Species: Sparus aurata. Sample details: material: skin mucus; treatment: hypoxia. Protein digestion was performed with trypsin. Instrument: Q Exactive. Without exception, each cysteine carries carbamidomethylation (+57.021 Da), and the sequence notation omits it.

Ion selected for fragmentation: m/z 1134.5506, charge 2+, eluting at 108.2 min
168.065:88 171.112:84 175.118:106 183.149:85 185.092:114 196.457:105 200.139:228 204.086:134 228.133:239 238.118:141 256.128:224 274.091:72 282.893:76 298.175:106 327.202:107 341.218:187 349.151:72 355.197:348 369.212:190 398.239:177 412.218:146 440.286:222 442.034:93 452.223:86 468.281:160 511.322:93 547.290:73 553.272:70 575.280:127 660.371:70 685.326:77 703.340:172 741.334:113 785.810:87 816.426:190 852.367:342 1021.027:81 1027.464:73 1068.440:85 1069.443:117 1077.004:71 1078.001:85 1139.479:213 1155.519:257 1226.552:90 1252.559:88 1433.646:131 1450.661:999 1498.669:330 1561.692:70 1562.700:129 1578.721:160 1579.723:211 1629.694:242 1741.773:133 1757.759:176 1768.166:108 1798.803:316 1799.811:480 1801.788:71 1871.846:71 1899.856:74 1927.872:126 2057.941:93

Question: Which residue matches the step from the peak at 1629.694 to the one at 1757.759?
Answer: The step is 128.065; glutamine (Q) has residue mass 128.059 and matches it.

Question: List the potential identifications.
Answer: NIIGLQMGTNAGASQAGMTGYGR (confidence 99%)

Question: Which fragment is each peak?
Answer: y1 (175.118), a2 (200.139), b2 (228.133), b3 (341.218), b4 (398.239), y4 (452.223), b5 (511.322), y5 (553.272), y7 (741.334), y10 (1027.464), y12 (1155.519), y13 (1226.552), y16 (1498.669), y17 (1629.694), y18 (1757.759), y20 (1927.872)

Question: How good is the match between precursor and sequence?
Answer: Calculation gives m/z 1134.5466, hence an error of +3.5 ppm.

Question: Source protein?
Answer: Transgelin (TAGLN, A0A671X4V3), residues 181 to 203; the same sequence is also encoded elsewhere (other genes: 1).

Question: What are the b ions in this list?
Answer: b2, b3, b4 and b5.

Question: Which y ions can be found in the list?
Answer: y1, y4, y5, y7, y10, y12, y13, y16, y17, y18 and y20.